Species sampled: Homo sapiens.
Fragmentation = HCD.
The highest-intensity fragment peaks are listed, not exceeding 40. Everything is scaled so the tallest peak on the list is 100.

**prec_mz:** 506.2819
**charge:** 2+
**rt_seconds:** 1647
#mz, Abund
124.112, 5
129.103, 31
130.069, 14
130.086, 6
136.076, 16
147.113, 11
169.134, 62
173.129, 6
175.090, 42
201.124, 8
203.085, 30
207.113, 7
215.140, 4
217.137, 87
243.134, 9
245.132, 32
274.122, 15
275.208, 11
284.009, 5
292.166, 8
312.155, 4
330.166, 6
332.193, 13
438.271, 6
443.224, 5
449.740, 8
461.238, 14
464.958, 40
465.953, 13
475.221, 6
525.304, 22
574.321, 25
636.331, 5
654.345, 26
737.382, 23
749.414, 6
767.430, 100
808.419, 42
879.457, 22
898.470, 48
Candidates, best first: {"IMLESYKK": "99%"}
PTMs: none
Chemical formula: C46H78N10O13S
Calculated mass: 1010.5471 Da
Protein's organism: Homo sapiens
Stretches of unproven order: none
Identified fragments: 147.113 -> y1 +K, 275.208 -> y2 +K, 438.271 -> y3 +Y, 525.304 -> y4 +S, 654.345 -> y5 +E, 767.430 -> y6 +L, 898.470 -> y7 +M, 449.740 -> y7²⁺, 245.132 -> b2 +IM, 129.103 -> y1-H2O, 130.086 -> y1-NH3, 636.331 -> y5-H2O, 749.414 -> y6-H2O, 217.137 -> a2, 215.140 -> internal LE-CO, 243.134 -> internal LE, 292.166 -> internal YK, 312.155 -> internal LES-H2O, 330.166 -> internal LES, 136.076 -> imm Y
Probably co-isolated: MAAYIENAK (2+, m/z 505.75): 203.085 -> b2, 274.122 -> b3, 332.193 -> y3, 461.238 -> y4, 574.321 -> y5, 737.382 -> y6, 808.419 -> y7, 879.457 -> y8